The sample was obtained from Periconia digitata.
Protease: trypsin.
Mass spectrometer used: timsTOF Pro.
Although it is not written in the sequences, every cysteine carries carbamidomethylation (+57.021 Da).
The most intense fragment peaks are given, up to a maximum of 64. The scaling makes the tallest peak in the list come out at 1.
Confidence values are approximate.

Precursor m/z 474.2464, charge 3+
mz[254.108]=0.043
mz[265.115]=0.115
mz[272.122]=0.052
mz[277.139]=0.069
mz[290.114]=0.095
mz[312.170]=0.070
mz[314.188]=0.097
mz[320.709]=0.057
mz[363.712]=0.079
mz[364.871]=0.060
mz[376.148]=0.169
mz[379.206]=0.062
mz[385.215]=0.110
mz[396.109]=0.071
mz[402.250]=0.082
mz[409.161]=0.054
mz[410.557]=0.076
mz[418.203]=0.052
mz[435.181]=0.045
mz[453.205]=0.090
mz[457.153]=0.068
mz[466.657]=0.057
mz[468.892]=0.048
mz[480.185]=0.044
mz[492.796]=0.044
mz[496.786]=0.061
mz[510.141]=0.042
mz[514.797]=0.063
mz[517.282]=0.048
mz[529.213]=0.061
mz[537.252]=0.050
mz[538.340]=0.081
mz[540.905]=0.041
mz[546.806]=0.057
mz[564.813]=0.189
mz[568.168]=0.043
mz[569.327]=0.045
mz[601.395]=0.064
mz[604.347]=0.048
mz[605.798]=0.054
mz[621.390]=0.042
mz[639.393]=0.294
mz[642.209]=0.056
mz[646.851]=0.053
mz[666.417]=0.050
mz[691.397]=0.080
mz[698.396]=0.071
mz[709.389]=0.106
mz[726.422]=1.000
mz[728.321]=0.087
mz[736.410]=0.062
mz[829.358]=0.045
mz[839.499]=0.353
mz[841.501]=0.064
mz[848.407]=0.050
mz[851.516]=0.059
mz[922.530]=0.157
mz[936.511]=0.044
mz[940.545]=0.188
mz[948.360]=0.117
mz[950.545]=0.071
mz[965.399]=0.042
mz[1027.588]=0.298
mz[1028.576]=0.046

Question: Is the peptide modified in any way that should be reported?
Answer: No modifications to list.

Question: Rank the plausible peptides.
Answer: EYTSTLSTLLHR (confidence 99%)

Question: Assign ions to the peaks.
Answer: 726.42 -> y6, 839.50 -> y7, 1027.59 -> y9, 639.39 -> y5, 564.81 -> y10++, 940.55 -> y8, 376.15 -> b3-H2O, 922.53 -> y8-H2O, 265.12 -> a2, 709.39 -> y6-NH3, 538.34 -> y4, 363.71 -> y6++, 312.17 -> y2